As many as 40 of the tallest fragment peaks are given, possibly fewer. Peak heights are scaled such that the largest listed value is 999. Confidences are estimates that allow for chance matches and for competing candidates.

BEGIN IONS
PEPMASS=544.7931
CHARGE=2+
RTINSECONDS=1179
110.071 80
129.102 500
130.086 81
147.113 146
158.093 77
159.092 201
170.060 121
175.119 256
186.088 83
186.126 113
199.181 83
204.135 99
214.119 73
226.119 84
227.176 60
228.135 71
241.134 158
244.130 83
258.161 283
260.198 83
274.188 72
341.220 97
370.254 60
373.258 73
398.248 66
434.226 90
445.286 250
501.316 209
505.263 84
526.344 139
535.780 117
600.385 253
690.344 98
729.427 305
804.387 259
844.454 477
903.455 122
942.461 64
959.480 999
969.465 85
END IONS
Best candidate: KDDEVQVVR as its M+1 isotope 90%
Formula: C45H78N14O17
Monoisotopic mass: 1086.5669 Da
Matched intensity: 47%
Peak identities:
  959.480 y_8
  844.454 y_7
  729.427 y_6
  175.119 y_1
  600.385 y_5
  501.316 y_4
  535.780 p-NH3++
  226.119 b_2-H2O
  244.130 b_2
  158.093 y_1-NH3
  373.258 y_3
  274.188 y_2
  228.135 internal VQ
  942.461 y_8-NH3

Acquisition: The biological source of the sample is Homo sapiens. Sample conditions: strain: HEK293T; material: cells; genotype: control vector; treatment: control (empty vector); extract: anti-Flag immunoprecipitation. Proteins were subjected to digestion with trypsin. Tandem mass spectra were obtained on Orbitrap Fusion Lumos by means of HCD fragmentation.